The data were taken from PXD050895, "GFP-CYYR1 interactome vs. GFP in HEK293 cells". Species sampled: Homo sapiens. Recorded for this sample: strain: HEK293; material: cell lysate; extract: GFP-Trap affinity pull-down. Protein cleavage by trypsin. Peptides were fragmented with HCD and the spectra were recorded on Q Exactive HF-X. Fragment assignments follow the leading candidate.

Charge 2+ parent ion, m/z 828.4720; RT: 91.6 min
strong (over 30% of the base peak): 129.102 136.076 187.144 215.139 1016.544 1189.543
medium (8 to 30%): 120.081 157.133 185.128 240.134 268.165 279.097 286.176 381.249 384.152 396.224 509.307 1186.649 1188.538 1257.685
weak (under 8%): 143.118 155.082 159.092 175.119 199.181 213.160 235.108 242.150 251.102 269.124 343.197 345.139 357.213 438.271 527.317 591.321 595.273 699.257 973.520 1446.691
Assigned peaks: 591.321 [y(5)], 1016.544 [y(9)], 1186.649 [y(11) +GI], 1257.685 [y(12) +A], 185.128 [b(2) +AI], 286.176 [b(3) +T], 527.317 [b(6) +IAG], 129.102 [y(1)-H2O], 268.165 [b(3)-H2O], 381.249 [b(4)-H2O], 509.307 [b(6)-H2O], 157.133 [a(2)], 242.150 [int IAG], 343.197 [int TIAG], 396.224 [int GIPQ]
Proposed sequence: AITIAGIPQSIIECVK
Assignment confidence: 90%
Modifications: none | Molecular formula: C74H130N18O22S | Calculated mass: 1654.9328 Da | Precursor mass error: -2.0 ppm | Protein: Poly(rC)-binding protein 2 (PCBP2, Q15366) | Location: 145-160 | Measured neutral mass: 1654.929 Da | Stretches of unproven order: A1-I2, P8-I11, I12-K16